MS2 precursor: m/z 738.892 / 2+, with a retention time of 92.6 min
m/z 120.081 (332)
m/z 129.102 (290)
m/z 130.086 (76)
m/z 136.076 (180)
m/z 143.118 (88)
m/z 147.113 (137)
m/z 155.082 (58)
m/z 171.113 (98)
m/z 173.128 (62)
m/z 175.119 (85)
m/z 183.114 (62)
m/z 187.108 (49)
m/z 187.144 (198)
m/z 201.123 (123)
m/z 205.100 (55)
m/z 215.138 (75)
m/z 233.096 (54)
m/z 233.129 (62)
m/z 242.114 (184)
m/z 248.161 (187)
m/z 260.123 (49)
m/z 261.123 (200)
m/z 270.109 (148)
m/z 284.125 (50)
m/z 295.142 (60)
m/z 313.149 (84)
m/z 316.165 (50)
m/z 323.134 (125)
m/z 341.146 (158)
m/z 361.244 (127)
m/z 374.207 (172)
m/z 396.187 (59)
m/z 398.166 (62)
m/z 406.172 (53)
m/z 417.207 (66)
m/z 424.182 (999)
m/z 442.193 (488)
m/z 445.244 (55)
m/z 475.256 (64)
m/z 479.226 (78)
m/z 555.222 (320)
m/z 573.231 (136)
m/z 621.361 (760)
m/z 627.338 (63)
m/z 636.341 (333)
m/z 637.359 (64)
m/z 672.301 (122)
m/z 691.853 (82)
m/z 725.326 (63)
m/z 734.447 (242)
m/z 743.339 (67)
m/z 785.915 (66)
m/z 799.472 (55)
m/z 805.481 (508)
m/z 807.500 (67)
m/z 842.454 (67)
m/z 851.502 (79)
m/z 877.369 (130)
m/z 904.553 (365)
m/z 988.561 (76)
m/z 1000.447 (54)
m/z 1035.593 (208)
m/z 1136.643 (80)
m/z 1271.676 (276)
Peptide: [Gln->pyro-Glu]-QASATMVALPYITK (confident, 99%)
Mods: cyclisation to pyroglutamate on the N-terminus
Formula: C67H109N15O20S
Theoretical neutral mass: 1475.7694 Da
Explained intensity: 74%
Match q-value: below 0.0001
Stretches of unproven order: Q1-S3, P10-Y11
Ions assigned: y1 (147.11); y2 (248.16); y3 (361.24); y5 (621.36); y6 (734.45); y7 (805.48); y8 (904.55); y9 (1035.59); y10 (1136.64); b3 (270.11); b4 (341.15); b5 (442.19); b6 (573.23); b7 (672.30); b8 (743.34); y1-H2O (129.10); y1-NH3 (130.09); b4-H2O (323.13); b5-H2O (424.18); b6-H2O (555.22); b8-H2O (725.33); a2 (155.08); a3 (242.11); a4 (313.15); int(VA-CO) (143.12); int(VA) (171.11); int(IT-CO) (187.14); int(TM-CO) (205.10); int(IT) (215.14); int(TM) (233.10); int(PY-CO) (233.13); int(SAT) (260.12); int(PY) (261.12); int(LPY) (374.21); int(ALPY) (445.24); int(PYIT) (475.26); imm Y (136.08)

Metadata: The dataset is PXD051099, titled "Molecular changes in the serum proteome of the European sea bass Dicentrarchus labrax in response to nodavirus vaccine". The analysed material came from Dicentrarchus labrax. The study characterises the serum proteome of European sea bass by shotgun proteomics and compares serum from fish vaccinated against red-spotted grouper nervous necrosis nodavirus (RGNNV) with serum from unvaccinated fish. Sample details: material: blood serum. Cleaved with trypsin. Instrument = Orbitrap Exploris 480.